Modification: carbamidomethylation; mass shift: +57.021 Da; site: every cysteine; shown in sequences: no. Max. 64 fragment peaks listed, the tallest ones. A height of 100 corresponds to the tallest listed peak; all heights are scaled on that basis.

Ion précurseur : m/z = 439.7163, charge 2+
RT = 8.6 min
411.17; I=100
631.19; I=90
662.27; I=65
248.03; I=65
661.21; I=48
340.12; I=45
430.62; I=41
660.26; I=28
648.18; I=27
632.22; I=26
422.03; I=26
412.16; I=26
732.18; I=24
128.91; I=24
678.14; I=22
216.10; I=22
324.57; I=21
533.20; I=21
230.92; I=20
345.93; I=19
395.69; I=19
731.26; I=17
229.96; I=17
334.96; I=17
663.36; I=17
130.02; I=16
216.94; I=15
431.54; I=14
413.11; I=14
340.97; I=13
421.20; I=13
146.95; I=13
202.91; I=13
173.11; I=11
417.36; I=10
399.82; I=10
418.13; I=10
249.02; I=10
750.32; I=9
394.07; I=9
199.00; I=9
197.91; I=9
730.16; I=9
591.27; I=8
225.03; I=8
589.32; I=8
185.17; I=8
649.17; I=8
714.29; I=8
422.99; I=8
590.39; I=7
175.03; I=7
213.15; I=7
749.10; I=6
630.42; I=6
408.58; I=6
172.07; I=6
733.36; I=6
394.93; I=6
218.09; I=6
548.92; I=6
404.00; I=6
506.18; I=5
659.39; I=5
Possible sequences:
1. TEDRETK (prob. 0.75)
Measured neutral mass: 877.418 Da
Fragment annotation:
* 631.19 = b5
* 248.03 = y2
* 430.62 = precursor-18^2
* 648.18 = y5
* 632.22 = b5 iso1
* 732.18 = b6
* 324.57 = y5^2
* 533.20 = y4
* 230.92 = b2
* 345.93 = b3
* 146.95 = y1
* 202.91 = a2
* 649.17 = y5 iso1
* 714.29 = b6-18
* 733.36 = b6 iso1

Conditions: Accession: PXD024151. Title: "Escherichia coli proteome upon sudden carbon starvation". The sample analysed here came from Escherichia coli. Enzyme: trypsin. The fragmentation method was CID, and the measurements were made on LTQ Orbitrap Elite. Fragments were measured at unit resolution, so match them within 0.5 m/z.